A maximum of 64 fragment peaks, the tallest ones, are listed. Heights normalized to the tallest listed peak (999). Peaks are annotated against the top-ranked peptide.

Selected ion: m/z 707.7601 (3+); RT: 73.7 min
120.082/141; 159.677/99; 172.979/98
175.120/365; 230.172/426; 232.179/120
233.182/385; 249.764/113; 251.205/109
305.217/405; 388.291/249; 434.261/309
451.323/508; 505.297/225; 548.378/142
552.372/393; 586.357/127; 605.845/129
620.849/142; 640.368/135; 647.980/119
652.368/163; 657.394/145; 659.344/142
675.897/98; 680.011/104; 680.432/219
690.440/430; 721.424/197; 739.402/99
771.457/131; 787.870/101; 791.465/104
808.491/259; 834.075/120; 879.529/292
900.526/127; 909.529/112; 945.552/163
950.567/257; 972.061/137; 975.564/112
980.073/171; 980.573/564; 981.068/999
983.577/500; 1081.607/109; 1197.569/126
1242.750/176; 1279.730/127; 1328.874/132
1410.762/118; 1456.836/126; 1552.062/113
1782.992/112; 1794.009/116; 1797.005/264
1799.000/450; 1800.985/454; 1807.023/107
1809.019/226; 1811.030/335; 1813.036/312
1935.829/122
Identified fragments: 451.323 (y1); 305.217 (whole tag); 552.372 (y2); 434.261 (b1); 879.529 (y5); 808.491 (y4); 950.567 (y6); 505.297 (b2); 680.432 (y3); 721.424 (b8++); 1242.750 (b6); 652.368 (b3); 657.394 (b7++); 120.082 (Imm-F); 586.357 (b5++); 791.465 (y4-NH3); 739.402 (b4)
Best candidate: [+304.2071]-EAFSK[+304.2071]AAQQTK[+304.2071]
Confidence: confident
Next best: n/a
Molecular formula: C76[13C]21H160N18[15N]6O27 | Error: +8.2 ppm | Explained intensity: 29% | Bonds covered: 10 of 10 | Observed mass: 2120.258 Da | Residues the ladder does not order: none

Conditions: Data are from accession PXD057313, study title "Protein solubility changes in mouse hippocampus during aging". Organism(s): Mus musculus. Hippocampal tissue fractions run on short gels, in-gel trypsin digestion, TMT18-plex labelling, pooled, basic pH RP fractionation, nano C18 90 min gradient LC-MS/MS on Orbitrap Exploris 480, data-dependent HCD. Sample details: run type: fraction series; material: hippocampus; fraction: 11. Enzyme used for proteolysis: trypsin. How were the spectra acquired? On Orbitrap Exploris 480, using HCD.